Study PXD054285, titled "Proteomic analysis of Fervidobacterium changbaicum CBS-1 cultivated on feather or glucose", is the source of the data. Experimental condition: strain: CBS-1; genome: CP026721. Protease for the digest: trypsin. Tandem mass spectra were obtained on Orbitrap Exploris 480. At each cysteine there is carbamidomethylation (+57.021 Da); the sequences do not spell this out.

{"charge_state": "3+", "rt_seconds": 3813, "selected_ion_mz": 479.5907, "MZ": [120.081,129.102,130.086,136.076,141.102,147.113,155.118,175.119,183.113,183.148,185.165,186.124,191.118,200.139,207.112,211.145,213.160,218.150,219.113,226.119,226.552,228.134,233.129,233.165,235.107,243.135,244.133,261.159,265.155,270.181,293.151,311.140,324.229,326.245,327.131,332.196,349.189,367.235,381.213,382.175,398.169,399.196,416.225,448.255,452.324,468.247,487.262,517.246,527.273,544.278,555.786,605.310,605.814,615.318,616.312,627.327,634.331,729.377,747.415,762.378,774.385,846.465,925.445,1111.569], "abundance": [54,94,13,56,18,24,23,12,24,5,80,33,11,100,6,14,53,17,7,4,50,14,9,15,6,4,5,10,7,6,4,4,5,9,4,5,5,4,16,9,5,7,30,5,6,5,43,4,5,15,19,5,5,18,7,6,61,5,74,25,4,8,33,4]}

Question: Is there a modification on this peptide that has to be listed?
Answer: No modification to report.

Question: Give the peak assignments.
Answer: y(1) +K at 147.113, y(2) +A at 218.150, y(3) +Y at 381.213, y(4) +Y at 544.278, y(5) +A at 615.318, y(6) +F at 762.378, y(7) +Y at 925.445, y(8)^2 +K at 527.273, y(9)^2 +G at 555.786, b(2) +NI at 228.134, y(1)-18 at 129.102, y(1)-17 at 130.086, a(2) at 200.139, IVG internal at 270.181, GKY internal at 349.189, YFA internal at 382.175, AYY internal at 398.169, VGKY internal at 448.255, F immonium at 120.081, Y immonium at 136.076

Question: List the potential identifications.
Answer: NIVGKYFAYYAK
Assignment confidence: 0.99

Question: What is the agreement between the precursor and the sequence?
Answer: The expected m/z is 479.5906, making the error +0.2 ppm.

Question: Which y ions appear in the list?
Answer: y1, y2, y3, y4, y5, y6, y7, y8 and y9.

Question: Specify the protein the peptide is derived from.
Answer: Peptidase S8 (CBS1_04240, A0ABX5QRB4), residues 494 to 505.

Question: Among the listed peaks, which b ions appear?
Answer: b2.